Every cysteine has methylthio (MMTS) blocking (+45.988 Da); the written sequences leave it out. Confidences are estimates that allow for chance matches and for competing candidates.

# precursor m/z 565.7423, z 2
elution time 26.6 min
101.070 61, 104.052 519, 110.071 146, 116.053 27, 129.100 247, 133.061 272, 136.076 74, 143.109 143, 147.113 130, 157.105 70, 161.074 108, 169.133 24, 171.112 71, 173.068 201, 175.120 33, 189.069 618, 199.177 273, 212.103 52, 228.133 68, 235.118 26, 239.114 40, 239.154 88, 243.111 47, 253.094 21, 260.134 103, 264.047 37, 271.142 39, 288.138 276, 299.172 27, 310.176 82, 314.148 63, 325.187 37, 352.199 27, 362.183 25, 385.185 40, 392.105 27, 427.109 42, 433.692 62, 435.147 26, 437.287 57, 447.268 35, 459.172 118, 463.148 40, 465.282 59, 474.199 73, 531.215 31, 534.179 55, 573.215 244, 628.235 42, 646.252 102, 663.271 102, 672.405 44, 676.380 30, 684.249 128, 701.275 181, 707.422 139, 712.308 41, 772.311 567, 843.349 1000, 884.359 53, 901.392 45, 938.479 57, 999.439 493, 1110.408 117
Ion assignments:
147.113,y1 +K
310.176,y2 +Y
459.172,y3 +C
573.215,y4 +N
701.275,y5 +Q
772.311,y6 +A
843.349,y7 +A
999.439,y9 +GV
189.069,b2 +MG
288.138,b3 +V
684.249,y5-NH3
161.074,a2
171.112,internal VA
228.133,internal GVA
243.111,internal QN
264.047,internal NC
271.142,internal AAQ
299.172,internal GVAA
314.148,internal AQN
385.185,internal AAQN
392.105,internal QNC
427.109,internal NCY
101.070,immonium Q
104.052,immonium M
136.076,immonium Y
Top candidate: MGVAAQNCYK, 0.99
PTMs: only the fixed ones | Molecular formula: C46H75N13O14S3 | Theoretical neutral mass: 1129.4719 Da | Error: -1.6 ppm | Cleavages seen: 9 of 9 | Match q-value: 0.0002 | Precursor neutral mass: 1129.470 Da | Order not shown by the fragments: none

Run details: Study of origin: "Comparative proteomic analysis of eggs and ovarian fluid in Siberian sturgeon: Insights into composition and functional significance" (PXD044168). The sample was prepared from Acipenser baerii. Proteins were digested with trypsin. The spectra were recorded on Orbitrap Exploris 480.